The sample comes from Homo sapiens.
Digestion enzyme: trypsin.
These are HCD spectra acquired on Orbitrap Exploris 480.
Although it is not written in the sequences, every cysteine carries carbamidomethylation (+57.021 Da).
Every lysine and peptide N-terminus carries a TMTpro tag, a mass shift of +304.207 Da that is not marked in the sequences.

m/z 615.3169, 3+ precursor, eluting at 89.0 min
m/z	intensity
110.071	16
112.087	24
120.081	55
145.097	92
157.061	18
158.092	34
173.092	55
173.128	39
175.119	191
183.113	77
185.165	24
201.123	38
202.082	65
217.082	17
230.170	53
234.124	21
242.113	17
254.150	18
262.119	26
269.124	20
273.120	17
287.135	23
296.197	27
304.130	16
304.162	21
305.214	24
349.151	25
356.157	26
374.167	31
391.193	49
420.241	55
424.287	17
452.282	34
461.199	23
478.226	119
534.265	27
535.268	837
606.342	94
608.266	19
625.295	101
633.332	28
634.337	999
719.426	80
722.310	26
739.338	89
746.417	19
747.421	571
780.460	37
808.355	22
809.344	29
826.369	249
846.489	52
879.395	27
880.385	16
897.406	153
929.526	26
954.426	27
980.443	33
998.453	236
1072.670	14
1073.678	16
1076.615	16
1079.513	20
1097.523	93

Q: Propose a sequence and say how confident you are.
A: DDVIVTASNFSSER
Confidence: confident, 99%
Not ruled out: none in contention

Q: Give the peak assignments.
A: 112.09 (imm(R-NH3)) | 120.08 (imm(F)) | 145.10 (internal TA-CO) | 158.09 (y1-NH3) | 173.09 (internal TA) | 173.13 (internal VT-CO) | 175.12 (y1) | 183.11 (internal VT-H2O) | 201.12 (internal VT) | 202.08 (internal SN) | 217.08 (internal SE) | 234.12 (internal NF-CO) | 262.12 (internal NF) | 273.12 (internal ASN) | 287.14 (y2-NH3) | 304.16 (y2) | 305.21 (intact tag) | 349.15 (internal SNF) | 374.17 (y3-NH3) | 391.19 (y3) | 420.24 (b1) | 461.20 (y4-NH3) | 478.23 (y4) | 535.27 (b2) | 606.34 (a3) | 608.27 (y5-NH3) | 625.30 (y5) | 634.34 (b3) | 719.43 (a4) | 722.31 (y6-NH3) | 739.34 (y6) | 747.42 (b4) | 808.36 (y7-H2O) | 809.34 (y7-NH3) | 826.37 (y7) | 846.49 (b5) | 879.40 (y8-H2O) | 880.39 (y8-NH3) | 897.41 (y8) | 929.53 (b6-H2O) | 980.44 (y9-H2O) | 998.45 (y9) | 1079.51 (y10-H2O) | 1097.52 (y10)

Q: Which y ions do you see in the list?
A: y1, y2, y3, y4, y5, y6, y7, y8, y9 and y10.

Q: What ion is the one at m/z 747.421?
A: The identity of the m/z 747.421 peak is b4: the first 4 residues (DDVI), charge 1+.

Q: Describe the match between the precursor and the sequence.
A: The theoretical value, m/z 615.3167, yields a relative error of +0.2 ppm.